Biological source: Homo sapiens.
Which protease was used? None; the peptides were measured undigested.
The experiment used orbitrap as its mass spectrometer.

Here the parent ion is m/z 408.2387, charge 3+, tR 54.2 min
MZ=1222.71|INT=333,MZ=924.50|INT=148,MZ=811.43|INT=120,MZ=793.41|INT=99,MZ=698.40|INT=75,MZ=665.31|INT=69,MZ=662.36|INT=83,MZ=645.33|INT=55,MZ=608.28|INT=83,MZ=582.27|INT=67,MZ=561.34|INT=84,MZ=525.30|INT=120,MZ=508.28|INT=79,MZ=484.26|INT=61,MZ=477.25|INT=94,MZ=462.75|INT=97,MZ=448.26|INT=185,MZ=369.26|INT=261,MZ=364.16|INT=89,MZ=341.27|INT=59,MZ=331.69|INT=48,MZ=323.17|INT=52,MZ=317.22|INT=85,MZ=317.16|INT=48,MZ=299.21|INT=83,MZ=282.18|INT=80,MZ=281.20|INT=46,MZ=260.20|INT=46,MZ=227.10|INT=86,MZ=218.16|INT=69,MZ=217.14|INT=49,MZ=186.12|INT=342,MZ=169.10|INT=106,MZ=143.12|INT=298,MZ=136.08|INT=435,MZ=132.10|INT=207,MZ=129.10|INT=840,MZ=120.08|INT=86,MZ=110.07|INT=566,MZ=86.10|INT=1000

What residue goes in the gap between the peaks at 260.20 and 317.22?
The gap amounts to 57.02; the matching residue is glycine (G) at residue mass 57.02.

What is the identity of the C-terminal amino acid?
L/I = leucine or isoleucine.

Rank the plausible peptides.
{"KGIPEHLMGKL": "very high, 99%"}

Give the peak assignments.
86.10 (immonium L/I) | 110.07 (immonium H) | 186.12 (b(2)) | 132.10 (y(1)) | 448.26 (y(4)) | 924.50 (y(8)) | 525.30 (b(5)) | 169.10 (b(2)-NH3) | 462.75 (y(8)^2) | 477.25 (int(IPEH)) | 364.16 (int(PEH)) | 227.10 (int(PE)) | 317.22 (y(3)) | 561.34 (y(5)) | 299.21 (b(3)) | 608.28 (int(PEHLM)) | 662.36 (b(6)) | 282.18 (b(3)-NH3) | 508.28 (b(5)-NH3) | 698.40 (y(6)) | 665.31 (int(PEHLMG)) | 645.33 (b(6)-NH3) | 323.17 (b(6)-NH3^2) | 331.69 (b(6)^2) | 317.16 (int(MGK)) | 260.20 (y(2)) | 281.20 (b(3)-H2O)